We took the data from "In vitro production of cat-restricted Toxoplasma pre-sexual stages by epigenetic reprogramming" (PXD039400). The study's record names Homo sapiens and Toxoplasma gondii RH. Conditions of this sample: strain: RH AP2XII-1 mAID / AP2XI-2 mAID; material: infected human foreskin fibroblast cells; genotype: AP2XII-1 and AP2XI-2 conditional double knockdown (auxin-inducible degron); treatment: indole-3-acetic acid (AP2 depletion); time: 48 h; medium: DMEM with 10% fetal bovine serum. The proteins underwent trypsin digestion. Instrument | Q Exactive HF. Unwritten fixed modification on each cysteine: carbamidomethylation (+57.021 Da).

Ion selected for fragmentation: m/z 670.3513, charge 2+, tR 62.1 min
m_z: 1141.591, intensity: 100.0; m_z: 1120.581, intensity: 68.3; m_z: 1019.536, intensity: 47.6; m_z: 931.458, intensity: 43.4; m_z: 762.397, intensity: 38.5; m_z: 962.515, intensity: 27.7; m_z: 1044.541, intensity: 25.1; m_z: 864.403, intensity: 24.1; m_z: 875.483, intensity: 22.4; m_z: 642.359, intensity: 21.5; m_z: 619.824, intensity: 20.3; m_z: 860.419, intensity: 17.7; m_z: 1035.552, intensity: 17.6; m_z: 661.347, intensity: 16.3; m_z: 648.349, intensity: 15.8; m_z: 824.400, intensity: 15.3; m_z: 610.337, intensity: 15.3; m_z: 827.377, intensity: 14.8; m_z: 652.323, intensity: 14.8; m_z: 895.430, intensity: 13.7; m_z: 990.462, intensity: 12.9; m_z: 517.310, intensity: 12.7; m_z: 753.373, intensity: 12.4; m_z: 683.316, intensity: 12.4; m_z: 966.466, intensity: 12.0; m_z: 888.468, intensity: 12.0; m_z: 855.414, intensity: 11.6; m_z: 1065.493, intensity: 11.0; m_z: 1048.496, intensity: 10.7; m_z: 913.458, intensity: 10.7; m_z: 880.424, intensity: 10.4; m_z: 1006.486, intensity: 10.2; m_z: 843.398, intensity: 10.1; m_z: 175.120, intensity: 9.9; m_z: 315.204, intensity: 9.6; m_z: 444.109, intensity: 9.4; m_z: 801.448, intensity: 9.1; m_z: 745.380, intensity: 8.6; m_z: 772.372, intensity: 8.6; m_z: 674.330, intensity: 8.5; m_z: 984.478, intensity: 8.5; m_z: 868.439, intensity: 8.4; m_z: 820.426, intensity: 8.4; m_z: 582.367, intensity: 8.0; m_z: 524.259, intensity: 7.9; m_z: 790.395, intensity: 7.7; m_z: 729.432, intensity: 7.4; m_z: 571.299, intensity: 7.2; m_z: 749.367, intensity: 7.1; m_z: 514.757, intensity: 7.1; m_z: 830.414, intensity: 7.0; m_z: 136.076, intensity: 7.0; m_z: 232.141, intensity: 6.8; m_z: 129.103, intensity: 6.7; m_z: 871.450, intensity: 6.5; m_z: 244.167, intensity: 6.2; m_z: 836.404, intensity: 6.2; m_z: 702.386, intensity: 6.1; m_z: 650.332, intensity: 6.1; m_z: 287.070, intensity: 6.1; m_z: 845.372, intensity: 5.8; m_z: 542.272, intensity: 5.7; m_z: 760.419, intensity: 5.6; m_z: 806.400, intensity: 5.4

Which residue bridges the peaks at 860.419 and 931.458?
gap=71.039; residue=alanine (A); residue mass=71.037

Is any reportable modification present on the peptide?
No, there is none to report.

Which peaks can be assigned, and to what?
175.120: y1, 571.299: y10 2+, 619.824: y11 2+, 661.347: prec-H2O 2+, 843.398: y7-NH3, 860.419: y7, 931.458: y8, 1044.541: y9, 1141.591: y10

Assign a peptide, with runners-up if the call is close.
TPPLAQDEEALR (confidence 0.99)

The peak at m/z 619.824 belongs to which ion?
The peak at m/z 619.824 comes from y11 2+, that is, the last 11 residues (PPLAQDEEALR), charge 2+.

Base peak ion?
You are looking at y10 at m/z 1141.591, which corresponds to the last 10 residues (PLAQDEEALR), charge 1+.

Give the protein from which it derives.
mannosyl-oligosaccharide glucosidase (BN1205_089790, V4ZGP4, Toxoplasma gondii), residues 421 to 432.

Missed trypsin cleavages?
Zero.